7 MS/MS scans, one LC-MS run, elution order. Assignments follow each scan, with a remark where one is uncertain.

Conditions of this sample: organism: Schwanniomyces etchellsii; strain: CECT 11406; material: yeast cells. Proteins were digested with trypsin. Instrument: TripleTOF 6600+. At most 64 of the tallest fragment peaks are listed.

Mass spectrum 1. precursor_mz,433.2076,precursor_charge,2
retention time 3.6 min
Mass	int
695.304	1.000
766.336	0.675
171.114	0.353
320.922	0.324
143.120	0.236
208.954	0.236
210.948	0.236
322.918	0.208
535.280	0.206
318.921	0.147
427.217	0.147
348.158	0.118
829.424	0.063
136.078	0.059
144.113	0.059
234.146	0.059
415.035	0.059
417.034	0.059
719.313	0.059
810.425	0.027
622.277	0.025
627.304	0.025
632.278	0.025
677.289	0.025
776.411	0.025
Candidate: VAC(cam)ETASK - 0.99
Interpreted peaks: {"a2": 143.12, "b2": 171.11, "y2": 234.15, "y6^2+": 348.16, "y5": 535.28, "b6": 632.28, "y6-H2O": 677.29, "y6": 695.30, "b7": 719.31, "y7": 766.34}

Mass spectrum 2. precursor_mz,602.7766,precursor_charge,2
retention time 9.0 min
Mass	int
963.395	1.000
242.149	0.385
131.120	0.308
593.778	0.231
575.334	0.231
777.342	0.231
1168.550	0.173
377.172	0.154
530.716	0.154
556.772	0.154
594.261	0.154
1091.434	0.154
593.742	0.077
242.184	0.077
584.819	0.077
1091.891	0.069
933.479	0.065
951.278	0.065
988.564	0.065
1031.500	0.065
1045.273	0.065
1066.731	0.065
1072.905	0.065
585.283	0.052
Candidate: LQADDDGISDR - 0.90
Interpreted peaks: {"b2": 242.15, "y3": 377.17, "precursor-H2O^2+": 593.78, "precursor-NH3^2+": 594.26, "y7": 777.34, "y9": 963.40}

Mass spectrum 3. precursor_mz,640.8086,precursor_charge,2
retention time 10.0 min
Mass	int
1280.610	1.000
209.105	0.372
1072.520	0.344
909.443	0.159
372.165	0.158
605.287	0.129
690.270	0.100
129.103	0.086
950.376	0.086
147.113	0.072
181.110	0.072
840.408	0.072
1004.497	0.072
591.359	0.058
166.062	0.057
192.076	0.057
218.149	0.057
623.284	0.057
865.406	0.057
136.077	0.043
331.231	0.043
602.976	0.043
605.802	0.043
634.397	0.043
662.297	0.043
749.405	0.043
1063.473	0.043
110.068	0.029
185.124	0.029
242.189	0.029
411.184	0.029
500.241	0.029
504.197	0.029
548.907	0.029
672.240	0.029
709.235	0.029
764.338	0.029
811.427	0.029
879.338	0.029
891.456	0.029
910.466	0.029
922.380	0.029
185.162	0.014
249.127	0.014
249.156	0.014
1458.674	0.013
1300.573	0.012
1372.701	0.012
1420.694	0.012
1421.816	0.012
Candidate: AHYC(cam)GTPYLAK - 0.99
Interpreted peaks: {"y1-H2O": 129.10, "imm. Y": 136.08, "y1": 147.11, "a2": 181.11, "b2": 209.11, "y2": 218.15, "y3": 331.23, "b3": 372.17, "y5": 591.36, "y10^2+": 605.29, "b6": 690.27, "y7": 749.41, "y8-H2O": 891.46, "y8": 909.44, "a8": 922.38, "b8": 950.38, "b9": 1063.47, "y9": 1072.52, "precursor": 1280.61}

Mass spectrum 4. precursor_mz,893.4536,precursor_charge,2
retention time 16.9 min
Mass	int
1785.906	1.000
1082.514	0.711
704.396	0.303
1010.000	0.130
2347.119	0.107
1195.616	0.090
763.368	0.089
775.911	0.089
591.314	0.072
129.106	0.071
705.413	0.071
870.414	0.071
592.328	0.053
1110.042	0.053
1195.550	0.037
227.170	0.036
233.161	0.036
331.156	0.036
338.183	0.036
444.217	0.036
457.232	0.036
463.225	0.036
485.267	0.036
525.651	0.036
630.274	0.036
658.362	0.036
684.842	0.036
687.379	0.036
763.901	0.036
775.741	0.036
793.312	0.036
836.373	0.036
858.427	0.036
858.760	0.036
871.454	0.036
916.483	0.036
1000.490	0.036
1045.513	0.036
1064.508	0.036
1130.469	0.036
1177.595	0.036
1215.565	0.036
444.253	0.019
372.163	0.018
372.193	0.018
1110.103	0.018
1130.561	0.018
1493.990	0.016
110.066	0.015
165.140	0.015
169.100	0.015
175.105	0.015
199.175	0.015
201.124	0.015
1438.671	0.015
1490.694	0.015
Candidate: FISDKIPDGTSSTVYR - 0.90
Interpreted peaks: {"a2": 233.16, "y2": 338.18, "b4": 463.23, "b5": 591.31, "b6-NH3": 687.38, "b6": 704.40, "y14^2+": 763.37, "y8": 870.41, "b8": 916.48, "y10-H2O": 1064.51, "y10": 1082.51, "y11-H2O": 1177.60, "y11": 1195.62, "precursor": 1785.91}

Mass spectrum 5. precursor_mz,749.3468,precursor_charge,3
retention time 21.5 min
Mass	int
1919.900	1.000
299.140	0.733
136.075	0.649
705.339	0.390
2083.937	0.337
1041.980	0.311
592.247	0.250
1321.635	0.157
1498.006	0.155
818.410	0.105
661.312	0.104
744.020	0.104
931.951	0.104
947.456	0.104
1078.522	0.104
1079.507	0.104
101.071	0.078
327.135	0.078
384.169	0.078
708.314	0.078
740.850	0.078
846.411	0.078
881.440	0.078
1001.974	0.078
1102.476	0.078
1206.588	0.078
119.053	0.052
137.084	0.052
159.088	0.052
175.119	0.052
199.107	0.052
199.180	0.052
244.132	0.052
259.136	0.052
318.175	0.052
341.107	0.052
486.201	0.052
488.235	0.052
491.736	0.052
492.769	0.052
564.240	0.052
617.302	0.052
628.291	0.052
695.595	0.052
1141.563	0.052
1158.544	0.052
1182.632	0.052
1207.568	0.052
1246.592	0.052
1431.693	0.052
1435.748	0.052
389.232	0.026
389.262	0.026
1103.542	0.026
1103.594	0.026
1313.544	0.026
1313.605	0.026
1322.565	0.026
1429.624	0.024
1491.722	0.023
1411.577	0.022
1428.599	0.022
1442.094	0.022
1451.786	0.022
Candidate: YYGGNEQIDKMEILC(cam)QER - 0.99
Interpreted peaks: {"imm. Q": 101.07, "imm. Y": 136.08, "y1": 175.12, "internal DK": 244.13, "a2": 299.14, "b2": 327.14, "y4": 592.25, "y10^2+": 661.31, "y5": 705.34, "y6": 818.41, "y13^2+": 846.41, "y15^2+": 931.95, "y7": 947.46, "y17^2+": 1041.98, "y8": 1078.52, "y9": 1206.59, "y10": 1321.64, "b12-NH3": 1411.58, "b12": 1428.60, "y16": 1919.90}

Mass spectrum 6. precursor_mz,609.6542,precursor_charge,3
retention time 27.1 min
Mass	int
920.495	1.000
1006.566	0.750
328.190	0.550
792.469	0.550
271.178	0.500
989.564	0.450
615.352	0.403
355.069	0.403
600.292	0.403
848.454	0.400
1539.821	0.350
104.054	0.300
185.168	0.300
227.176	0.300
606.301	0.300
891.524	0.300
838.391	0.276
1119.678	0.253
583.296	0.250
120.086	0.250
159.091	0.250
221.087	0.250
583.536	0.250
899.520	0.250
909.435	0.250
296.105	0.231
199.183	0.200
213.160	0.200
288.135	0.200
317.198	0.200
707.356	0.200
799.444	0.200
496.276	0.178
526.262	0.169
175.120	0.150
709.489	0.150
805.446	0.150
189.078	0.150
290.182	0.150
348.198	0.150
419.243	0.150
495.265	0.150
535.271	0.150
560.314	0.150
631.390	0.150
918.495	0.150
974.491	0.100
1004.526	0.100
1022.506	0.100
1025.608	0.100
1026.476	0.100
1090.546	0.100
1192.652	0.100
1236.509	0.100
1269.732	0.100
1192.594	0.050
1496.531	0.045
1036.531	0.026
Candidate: MGVPIHAVLAMTATATDK - 0.45; else MGVPIHAVIAMTATATDK - 0.45
Leucine and isoleucine cannot be told apart here.
Interpreted peaks, assuming the first: {"imm. M": 104.05, "b3": 288.14, "y5": 535.27, "y6": 606.30, "internal PIHAVL": 631.39, "y7": 707.36, "b8": 805.45, "y8": 838.39, "y17^2+": 848.45, "y9": 909.44, "b10": 989.56, "y10-H2O": 1004.53, "y10": 1022.51, "y15": 1539.82}

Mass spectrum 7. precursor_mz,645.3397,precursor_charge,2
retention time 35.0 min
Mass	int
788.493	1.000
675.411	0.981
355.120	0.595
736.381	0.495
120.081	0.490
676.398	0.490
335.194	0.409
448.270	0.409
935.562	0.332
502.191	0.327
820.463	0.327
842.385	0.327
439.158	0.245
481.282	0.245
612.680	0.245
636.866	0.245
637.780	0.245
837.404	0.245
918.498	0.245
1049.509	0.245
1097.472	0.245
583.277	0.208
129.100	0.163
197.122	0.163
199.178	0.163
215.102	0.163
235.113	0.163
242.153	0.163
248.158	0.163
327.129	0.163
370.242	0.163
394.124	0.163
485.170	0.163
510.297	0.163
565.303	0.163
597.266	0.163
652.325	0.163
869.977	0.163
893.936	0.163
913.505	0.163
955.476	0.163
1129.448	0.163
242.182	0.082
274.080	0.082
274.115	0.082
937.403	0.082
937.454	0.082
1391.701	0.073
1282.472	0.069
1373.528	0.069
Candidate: (pyro)-QNEFLNIISTK - 0.99
Interpreted peaks: {"imm. F": 120.08, "y1-H2O": 129.10, "y2": 248.16, "a3": 327.13, "y3": 335.19, "b3": 355.12, "y4": 448.27, "b4-NH3": 485.17, "b4": 502.19, "b5-H2O": 597.27, "y6": 675.41, "y7": 788.49, "y8": 935.56, "b8": 955.48}